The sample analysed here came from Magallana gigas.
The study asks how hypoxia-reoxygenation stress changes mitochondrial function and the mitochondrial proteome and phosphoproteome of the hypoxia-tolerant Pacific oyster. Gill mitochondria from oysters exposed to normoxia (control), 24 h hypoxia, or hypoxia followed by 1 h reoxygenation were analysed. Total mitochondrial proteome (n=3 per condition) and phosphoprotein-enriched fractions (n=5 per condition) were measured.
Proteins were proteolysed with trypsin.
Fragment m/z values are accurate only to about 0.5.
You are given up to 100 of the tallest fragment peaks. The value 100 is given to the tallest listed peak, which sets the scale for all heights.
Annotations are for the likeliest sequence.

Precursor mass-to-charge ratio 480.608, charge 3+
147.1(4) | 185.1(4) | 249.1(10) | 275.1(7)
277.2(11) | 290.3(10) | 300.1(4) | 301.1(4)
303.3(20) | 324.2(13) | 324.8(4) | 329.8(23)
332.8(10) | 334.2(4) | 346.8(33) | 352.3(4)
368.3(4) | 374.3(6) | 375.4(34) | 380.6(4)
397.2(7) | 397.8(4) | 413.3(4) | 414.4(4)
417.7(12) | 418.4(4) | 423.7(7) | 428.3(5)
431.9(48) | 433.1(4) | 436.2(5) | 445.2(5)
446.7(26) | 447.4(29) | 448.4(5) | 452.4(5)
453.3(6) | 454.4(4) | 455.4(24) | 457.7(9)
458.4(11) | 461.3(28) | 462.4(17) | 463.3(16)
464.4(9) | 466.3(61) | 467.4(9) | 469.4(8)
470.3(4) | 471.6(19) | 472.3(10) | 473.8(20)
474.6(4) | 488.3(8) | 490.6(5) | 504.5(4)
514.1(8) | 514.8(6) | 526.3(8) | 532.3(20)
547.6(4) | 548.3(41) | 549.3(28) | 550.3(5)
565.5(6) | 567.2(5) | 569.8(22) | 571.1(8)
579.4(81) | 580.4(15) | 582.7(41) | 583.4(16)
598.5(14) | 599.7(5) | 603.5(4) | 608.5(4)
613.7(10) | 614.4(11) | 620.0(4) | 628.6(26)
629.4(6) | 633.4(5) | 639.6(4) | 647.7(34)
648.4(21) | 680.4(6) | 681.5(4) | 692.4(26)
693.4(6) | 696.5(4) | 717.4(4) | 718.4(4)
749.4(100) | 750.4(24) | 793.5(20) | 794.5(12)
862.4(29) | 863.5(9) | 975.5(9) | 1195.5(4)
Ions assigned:
548.3  y5
647.7  b13 2+
461.3  y4
628.6  y12 2+
793.5  b8
583.4  b12 2+
324.2  y6 2+
794.5  b8 isotope
457.7  y9 2+
571.1  y11 2+
526.3  b5
629.4  y6-H2O
680.4  b7
300.1  b3
185.1  b2
147.1  y1
413.3  b4
Call: ALDILPGLVSGEQK
Est. probability: 90%
Mods: none; Elemental formula: C64H110N16O21; Theoretical neutral mass: 1438.8031 Da; Backbone bonds with an ion: 10 of 13; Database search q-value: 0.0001; Measured neutral mass: 1438.802 Da